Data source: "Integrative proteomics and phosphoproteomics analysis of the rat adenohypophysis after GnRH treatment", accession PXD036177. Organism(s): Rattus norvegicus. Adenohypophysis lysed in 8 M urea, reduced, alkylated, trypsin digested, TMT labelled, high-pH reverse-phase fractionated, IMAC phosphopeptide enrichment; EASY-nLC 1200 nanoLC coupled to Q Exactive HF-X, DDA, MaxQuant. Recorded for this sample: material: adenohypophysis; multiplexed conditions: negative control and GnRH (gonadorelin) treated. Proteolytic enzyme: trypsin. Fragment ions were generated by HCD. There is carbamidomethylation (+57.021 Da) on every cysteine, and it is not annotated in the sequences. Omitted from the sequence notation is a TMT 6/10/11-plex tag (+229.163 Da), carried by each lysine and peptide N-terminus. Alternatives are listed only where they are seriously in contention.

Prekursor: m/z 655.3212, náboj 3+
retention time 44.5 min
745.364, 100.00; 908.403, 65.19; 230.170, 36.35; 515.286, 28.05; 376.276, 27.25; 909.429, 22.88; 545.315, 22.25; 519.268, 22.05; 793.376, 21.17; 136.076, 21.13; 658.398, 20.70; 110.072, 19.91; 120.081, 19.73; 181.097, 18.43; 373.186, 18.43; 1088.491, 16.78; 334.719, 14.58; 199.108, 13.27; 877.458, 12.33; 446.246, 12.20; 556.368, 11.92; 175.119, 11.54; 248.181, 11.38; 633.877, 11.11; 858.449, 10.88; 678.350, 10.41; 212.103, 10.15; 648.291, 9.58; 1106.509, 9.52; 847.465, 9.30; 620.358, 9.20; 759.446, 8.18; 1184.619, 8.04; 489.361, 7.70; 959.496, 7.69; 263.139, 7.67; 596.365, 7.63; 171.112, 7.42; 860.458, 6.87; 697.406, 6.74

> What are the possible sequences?
GPMYDDPTLPEGWTR
Match confidence: 99%
Next best: none

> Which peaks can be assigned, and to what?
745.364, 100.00 y6; 908.403, 65.19 b6; 230.170, 36.35 cleaved tag; 515.286, 28.05 b3; 376.276, 27.25 n/a; 909.429, 22.88 n/a; 545.315, 22.25 n/a; 519.268, 22.05 y4; 793.376, 21.17 b5; 136.076, 21.13 imm Y; 658.398, 20.70 n/a; 110.072, 19.91 n/a; 120.081, 19.73 n/a; 181.097, 18.43 int. PT-H2O; 373.186, 18.43 y6^2+; 1088.491, 16.78 b8-H2O; 334.719, 14.58 n/a; 199.108, 13.27 int. PT; 877.458, 12.33 n/a; 446.246, 12.20 n/a; 556.368, 11.92 n/a; 175.119, 11.54 y1; 248.181, 11.38 n/a; 633.877, 11.11 n/a; 858.449, 10.88 y7; 678.350, 10.41 b4; 212.103, 10.15 n/a; 648.291, 9.58 n/a; 1106.509, 9.52 b8; 847.465, 9.30 n/a; 620.358, 9.20 n/a; 759.446, 8.18 n/a; 1184.619, 8.04 n/a; 489.361, 7.70 n/a; 959.496, 7.69 y8; 263.139, 7.67 n/a; 596.365, 7.63 n/a; 171.112, 7.42 int. PT-CO; 860.458, 6.87 n/a; 697.406, 6.74 n/a
Likely also present: TDVLTPAGTTIHGLHALEQGGFR (4+, m/z 655.86): b2 446.246, b3 545.315, b4 658.398, b5 759.446, y8 877.458, y11 1184.619